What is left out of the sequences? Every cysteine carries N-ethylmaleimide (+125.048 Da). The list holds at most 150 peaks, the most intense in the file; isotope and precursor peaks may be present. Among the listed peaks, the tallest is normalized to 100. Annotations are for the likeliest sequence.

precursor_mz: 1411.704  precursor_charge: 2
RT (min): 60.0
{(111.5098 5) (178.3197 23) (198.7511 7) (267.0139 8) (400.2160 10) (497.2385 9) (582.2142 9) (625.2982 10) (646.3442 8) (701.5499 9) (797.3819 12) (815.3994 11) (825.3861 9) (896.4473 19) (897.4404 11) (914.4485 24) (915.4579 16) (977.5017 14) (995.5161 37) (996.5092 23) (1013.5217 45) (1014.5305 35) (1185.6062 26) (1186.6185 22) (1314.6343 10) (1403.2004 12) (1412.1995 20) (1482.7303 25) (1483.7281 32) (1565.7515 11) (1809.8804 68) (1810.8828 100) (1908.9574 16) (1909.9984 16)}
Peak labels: 1185.6062 = y_13; 1314.6343 = y_14; 1482.7303 = y_16; 1809.8804 = y_19; 1908.9574 = y_20; 400.2160 = b_5; 815.3994 = b_9; 914.4485 = b_10; 1013.5217 = b_11; 1565.7515 = y_17-H2O; 797.3819 = b_9-H2O; 896.4473 = b_10-H2O; 995.5161 = b_11-H2O; 1403.2004 = p-NH3 2+; 915.4579 = b_10 13C; 1014.5305 = b_11 13C; 1186.6185 = y_13 13C; 1483.7281 = y_16 13C; 1810.8828 = y_19 13C
Top hit: ASIGAGETQVVPETPAEPAGTAEAEAAAVK
Confidence: toss-up

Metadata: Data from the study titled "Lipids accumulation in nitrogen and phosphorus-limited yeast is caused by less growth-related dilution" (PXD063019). The study covers Yarrowia lipolytica and Rhodotorula toruloides. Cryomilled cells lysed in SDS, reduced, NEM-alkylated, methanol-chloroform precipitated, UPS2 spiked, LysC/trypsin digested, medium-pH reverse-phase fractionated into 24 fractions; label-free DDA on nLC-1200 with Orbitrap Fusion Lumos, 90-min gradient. Experimental condition: strain: IFO0880; material: cells; method: label-free data-dependent acquisition, Orbitrap Fusion Lumos. Digestion was done with trypsin. Note that fragmentation was by HCD.